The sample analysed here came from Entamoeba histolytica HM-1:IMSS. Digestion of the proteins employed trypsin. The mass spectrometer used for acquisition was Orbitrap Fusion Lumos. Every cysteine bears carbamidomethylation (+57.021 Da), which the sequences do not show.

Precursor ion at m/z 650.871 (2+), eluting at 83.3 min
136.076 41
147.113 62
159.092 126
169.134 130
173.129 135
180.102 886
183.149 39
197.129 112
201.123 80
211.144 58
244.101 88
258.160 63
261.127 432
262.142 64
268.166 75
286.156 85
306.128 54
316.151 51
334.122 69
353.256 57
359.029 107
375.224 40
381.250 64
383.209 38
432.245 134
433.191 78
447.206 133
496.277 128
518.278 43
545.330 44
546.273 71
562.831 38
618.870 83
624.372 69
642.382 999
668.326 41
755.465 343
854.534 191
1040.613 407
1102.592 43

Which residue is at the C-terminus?
Lysine, K.

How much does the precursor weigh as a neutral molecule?
Computed: 1299.727 Da. Method: (m/z − 1.00728) × 2.

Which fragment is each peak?
147.113 → y1 +K
262.142 → y2 +D
375.224 → y3 +L
432.245 → y4 +G
545.330 → y5 +L
642.382 → y6 +P
755.465 → y7 +I
854.534 → y8 +V
1040.613 → y9 +W
261.127 → b2 +LM(ox)
447.206 → b3 +W
546.273 → b4 +V
624.372 → y6-H2O
197.129 → b2-CH4SO
383.209 → b3-CH4SO
518.278 → a4
618.870 → p-CH4SO^2
183.149 → IP-CO internal
211.144 → IP internal
258.160 → WV-CO internal
268.166 → PLG internal
286.156 → WV internal
306.128 → M(ox)W-CO internal
334.122 → M(ox)W internal
381.250 → IPLG internal
433.191 → M(ox)WV internal
496.277 → PLGLD internal
159.092 → immonium W

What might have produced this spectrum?
  LM(ox)WVIPLGLDK - 0.99

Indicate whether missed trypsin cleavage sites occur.
No missed sites.

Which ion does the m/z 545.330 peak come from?
It is y5 at m/z 545.330: the last 5 residues (LGLDK), charge 1+.

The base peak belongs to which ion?
The peak at m/z 642.382 is assigned to y6, which represents the last 6 residues (PLGLDK), charge 1+.

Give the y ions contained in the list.
y1, y2, y3, y4, y5, y6, y7, y8 and y9.